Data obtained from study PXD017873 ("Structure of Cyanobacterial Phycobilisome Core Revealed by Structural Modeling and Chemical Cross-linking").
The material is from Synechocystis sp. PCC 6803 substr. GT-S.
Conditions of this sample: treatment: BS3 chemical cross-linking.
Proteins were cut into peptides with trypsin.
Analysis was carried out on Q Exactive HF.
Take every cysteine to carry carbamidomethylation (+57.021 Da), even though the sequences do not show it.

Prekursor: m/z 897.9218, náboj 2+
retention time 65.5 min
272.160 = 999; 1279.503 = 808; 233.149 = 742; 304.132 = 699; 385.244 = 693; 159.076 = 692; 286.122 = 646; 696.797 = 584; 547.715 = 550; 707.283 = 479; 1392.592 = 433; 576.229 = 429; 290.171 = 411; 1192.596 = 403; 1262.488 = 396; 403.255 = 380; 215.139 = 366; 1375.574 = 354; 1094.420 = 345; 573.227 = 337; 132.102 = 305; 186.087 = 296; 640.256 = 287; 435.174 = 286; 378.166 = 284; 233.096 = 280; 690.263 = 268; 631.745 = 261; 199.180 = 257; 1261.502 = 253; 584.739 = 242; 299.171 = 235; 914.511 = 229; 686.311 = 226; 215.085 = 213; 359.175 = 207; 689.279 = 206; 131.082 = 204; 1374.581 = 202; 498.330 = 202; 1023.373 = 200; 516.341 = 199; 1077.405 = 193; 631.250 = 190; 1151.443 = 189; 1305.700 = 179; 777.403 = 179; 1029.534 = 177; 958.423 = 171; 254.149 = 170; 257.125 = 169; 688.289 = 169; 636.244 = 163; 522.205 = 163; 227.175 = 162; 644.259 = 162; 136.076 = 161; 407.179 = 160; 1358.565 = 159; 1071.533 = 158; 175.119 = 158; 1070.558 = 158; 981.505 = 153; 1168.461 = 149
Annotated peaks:
m/z 132.102: y1
m/z 233.149: y2
m/z 290.171: y3
m/z 403.255: y4
m/z 516.341: y5
m/z 233.096: b2
m/z 304.132: b3
m/z 435.174: b4
m/z 522.205: b5
m/z 636.244: b6
m/z 707.283: b7
m/z 1094.420: b11
m/z 1151.443: b12
m/z 1279.503: b13
m/z 1392.592: b14
m/z 215.139: y2-H2O
m/z 272.160: y3-H2O
m/z 385.244: y4-H2O
m/z 498.330: y5-H2O
m/z 1070.558: y11-H2O
m/z 1071.533: y11-NH3
m/z 215.085: b2-H2O
m/z 286.122: b3-H2O
m/z 689.279: b7-H2O
m/z 690.263: b7-NH3
m/z 1077.405: b11-NH3
m/z 1261.502: b13-H2O
m/z 1262.488: b13-NH3
m/z 1374.581: b14-H2O
m/z 1375.574: b14-NH3
m/z 407.179: a4
m/z 131.082: int(AS-CO)
m/z 159.076: int(AS)
m/z 186.087: int(NA)
m/z 199.180: int(LI-CO)
m/z 227.175: int(LI)
m/z 257.125: int(AGQ)
m/z 299.171: int(GQL)
Candidates, best first:
1. MTAMSNASDNAGQLIGTL | 99%
Mods: none
Molecular formula: C72H123N21O28S2
Calculated mass: 1793.8288 Da
Share of listed intensity explained: 68%
Precursor neutral mass: 1793.829 Da
Residues the ladder does not order: M1-T2, S8-A11